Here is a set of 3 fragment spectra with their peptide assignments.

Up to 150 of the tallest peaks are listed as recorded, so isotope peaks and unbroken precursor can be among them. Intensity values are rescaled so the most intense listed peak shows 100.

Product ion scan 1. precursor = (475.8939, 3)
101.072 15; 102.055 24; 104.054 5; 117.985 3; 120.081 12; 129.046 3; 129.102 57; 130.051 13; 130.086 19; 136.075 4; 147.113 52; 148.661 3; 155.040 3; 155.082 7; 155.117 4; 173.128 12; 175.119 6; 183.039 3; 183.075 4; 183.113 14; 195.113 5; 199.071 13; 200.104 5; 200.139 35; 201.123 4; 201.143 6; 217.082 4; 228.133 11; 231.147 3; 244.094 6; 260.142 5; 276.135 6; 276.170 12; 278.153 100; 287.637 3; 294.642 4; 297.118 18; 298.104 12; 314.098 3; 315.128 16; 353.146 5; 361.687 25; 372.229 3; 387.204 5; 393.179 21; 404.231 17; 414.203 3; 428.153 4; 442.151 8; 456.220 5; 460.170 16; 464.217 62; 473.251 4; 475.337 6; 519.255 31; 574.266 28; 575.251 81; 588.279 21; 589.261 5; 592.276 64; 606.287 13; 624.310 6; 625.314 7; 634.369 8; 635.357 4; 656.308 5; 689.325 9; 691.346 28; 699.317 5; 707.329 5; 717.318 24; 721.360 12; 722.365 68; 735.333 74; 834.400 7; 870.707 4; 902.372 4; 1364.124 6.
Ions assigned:
  147.113 y1 +K
  278.153 y2 +M
  393.179 y3 +D
  464.217 y4 +A
  592.276 y5 +Q
  691.346 y6 +V
  276.170 b2 +KF
  404.231 b3 +Q
  519.255 b4 +D
  606.287 b5 +S
  735.333 b6 +E
  834.400 b7 +V
  129.102 y1-H2O
  130.086 y1-NH3
  260.142 y2-H2O
  574.266 y5-H2O
  575.251 y5-NH3
  287.637 y5-H2O²⁺
  387.204 b3-NH3
  588.279 b5-H2O
  589.261 b5-NH3
  294.642 b5-H2O²⁺
  717.318 b6-H2O
  199.071 internal SE-H2O
  200.104 internal QA
  200.139 internal VQ-CO
  217.082 internal SE
  228.133 internal VQ
  244.094 internal QD
  276.135 internal FQ
  315.128 internal QAD
  460.170 internal QDSE
  101.072 imm(Q)
  102.055 imm(E)
  104.054 imm(M)
  120.081 imm(F)
  201.143 internal VQ-CO iso1
Sequences that fit:
1. KFQDSEVQADMK (0.99)
Mods: none; Precursor error: -0.5 ppm; Organism: Verticillium dahliae; Order not shown by the fragments: K1-F2

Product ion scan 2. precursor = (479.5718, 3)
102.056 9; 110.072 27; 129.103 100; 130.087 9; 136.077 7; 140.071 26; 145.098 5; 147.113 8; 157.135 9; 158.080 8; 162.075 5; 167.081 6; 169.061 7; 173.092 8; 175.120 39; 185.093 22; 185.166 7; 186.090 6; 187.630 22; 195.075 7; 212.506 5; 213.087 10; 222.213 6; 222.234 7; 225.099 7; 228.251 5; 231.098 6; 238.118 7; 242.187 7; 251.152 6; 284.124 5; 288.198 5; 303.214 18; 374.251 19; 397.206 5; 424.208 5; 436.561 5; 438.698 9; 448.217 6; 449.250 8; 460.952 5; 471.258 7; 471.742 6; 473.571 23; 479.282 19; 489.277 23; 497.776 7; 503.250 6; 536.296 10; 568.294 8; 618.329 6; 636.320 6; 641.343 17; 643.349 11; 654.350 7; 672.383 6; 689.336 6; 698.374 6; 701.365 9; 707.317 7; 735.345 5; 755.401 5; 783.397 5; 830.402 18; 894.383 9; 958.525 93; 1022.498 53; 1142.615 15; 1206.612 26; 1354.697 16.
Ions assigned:
  175.120 y1 +R
  303.214 y2 +K
  374.251 y3 +A
  187.630 y3²⁺
  489.277 y4 +D
  636.320 y5 +M(ox)
  1022.498 y8 +KEE
  568.294 y9²⁺ +L
  1206.612 y10 +A
  436.561 y11³⁺ +T
  231.098 b2 +ET
  830.402 y7-CH4SO
  438.698 y7-H2O²⁺
  536.296 y9-CH4SO²⁺
  1142.615 y10-CH4SO
  213.087 b2-H2O
  284.124 b3-H2O
  397.206 b4-H2O
  654.350 b6-H2O
  783.397 b7-H2O
  102.056 a1
  473.571 precursor-H2O³⁺
Sequences that fit:
1. ETALKEEM(ox)DAKR (0.99)
Mods: oxidation on M8; Precursor error: -2.9 ppm; Organism: Verticillium dahliae; Order not shown by the fragments: K5-E7

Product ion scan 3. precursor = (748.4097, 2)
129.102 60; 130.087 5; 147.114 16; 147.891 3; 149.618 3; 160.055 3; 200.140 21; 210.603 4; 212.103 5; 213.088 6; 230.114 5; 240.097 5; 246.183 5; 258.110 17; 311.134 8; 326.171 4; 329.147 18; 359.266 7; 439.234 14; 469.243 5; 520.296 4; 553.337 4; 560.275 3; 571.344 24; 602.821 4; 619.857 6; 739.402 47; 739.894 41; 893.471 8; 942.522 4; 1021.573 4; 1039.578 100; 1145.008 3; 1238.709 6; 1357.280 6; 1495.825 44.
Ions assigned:
  147.114 y1 +K
  246.183 y2 +V
  359.266 y3 +L
  571.344 y5 +PD
  942.522 y8 +NEK
  1039.578 y9 +P
  520.296 y9²⁺
  1238.709 y11 +AK
  619.857 y11²⁺
  258.110 b2 +QE
  329.147 b3 +A
  129.102 y1-H2O
  130.087 y1-NH3
  553.337 y5-H2O
  1021.573 y9-H2O
  240.097 b2-H2O
  311.134 b3-H2O
  439.234 b4-H2O
  560.275 b10-H2O²⁺
  230.114 a2
  739.402 precursor-H2O²⁺
  739.894 precursor-NH3²⁺
  200.140 internal AK
  212.103 internal PN
  213.088 internal PD
  326.171 internal PDL
  469.243 internal KPNE
Sequences that fit:
1. QEAKPNEKPDLVK (0.99)
Mods: none; Precursor error: +0.4 ppm; Organism: Verticillium dahliae; Order not shown by the fragments: Q1-E2, N6-K8, P9-D10

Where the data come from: Source organism: Verticillium dahliae JR2. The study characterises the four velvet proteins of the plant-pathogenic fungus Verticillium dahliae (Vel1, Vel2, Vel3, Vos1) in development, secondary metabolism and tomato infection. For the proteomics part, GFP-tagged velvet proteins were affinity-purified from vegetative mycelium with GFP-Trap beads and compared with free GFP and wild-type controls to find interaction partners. Sample conditions: strain: JR2; material: mycelium; medium: potato dextrose medium; time: 72 h growth; extract: GFP-Trap affinity pull-down. Digestion was done with trypsin. Measured on Q Exactive HF. Fragment peaks have been charge-reduced to 1+ wherever their charge could be determined.